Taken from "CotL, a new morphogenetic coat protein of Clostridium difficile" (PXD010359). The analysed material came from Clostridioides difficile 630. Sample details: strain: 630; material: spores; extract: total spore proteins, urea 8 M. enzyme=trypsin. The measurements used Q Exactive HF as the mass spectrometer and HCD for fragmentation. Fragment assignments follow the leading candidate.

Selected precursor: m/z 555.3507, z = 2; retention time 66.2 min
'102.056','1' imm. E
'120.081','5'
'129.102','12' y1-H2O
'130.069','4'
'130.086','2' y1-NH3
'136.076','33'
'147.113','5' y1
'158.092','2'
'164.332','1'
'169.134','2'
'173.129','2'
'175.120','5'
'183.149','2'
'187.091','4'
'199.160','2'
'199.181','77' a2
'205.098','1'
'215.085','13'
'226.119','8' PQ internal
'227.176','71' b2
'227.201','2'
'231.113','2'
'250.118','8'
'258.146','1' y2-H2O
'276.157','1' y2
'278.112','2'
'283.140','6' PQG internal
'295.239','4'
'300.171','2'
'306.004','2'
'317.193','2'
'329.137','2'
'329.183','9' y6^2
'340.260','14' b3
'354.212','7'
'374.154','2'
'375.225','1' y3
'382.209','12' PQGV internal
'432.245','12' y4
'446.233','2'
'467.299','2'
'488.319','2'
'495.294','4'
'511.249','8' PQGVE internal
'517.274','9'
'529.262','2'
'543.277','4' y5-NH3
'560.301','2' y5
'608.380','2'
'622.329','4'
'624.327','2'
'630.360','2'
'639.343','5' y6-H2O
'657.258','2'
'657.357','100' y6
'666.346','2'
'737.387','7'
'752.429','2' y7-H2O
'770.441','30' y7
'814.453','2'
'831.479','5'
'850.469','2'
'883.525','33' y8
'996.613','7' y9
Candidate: ILILPQGVEK
Reliability: 99%
PTMs: none | Elemental formula: C52H92N12O14 | Monoisotopic mass: 1108.6856 Da | Precursor error: +1.1 ppm | Intensity explained: 73% | Bonds covered: 9 of 9 | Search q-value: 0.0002 | Protein match: Sugar-phosphate dehydrogenase (CD630_23240, Q185J9) | Protein positions: 341-350 | Precursor neutral mass: 1108.687 Da | Residues the ladder does not order: none